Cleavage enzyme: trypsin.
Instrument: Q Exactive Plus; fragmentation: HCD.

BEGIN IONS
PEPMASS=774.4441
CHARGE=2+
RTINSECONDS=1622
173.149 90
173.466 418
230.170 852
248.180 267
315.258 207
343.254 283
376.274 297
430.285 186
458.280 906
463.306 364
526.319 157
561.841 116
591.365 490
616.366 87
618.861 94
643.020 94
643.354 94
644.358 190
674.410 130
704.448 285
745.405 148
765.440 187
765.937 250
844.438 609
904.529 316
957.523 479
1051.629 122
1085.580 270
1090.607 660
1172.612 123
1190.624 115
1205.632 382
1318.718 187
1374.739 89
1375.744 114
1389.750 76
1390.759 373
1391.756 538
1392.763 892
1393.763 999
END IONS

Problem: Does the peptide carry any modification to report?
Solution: Modified: yes (a TMT 6/10/11-plex tag on the N-terminus and a TMT 6/10/11-plex tag on K9).

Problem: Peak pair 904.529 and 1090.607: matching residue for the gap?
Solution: The gap comes to 186.078. The residue that fits is tryptophan (W), residue mass 186.079.

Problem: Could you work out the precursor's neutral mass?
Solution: It is 1546.874 Da, since (m/z − 1.00728) × 2 gives that value.

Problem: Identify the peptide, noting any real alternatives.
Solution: (+229.16)-LDWEAIQSK(+229.16) - 99%

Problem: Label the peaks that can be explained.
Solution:
y1	376.274
y2	463.306
y3	591.365
y4	704.448
y6	904.529
y7	1090.607
y8	1205.632
b1	343.254
b2	458.280
b3	644.358
b5	844.438
b6	957.523
b7	1085.580
b8	1172.612
a1	315.258
a2	430.285
a3	616.366
prec-H2O++	765.440
prec-NH3++	765.937
whole tag	230.170

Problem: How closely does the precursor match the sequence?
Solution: Theoretical m/z = 774.4453, thus error = -1.6 ppm.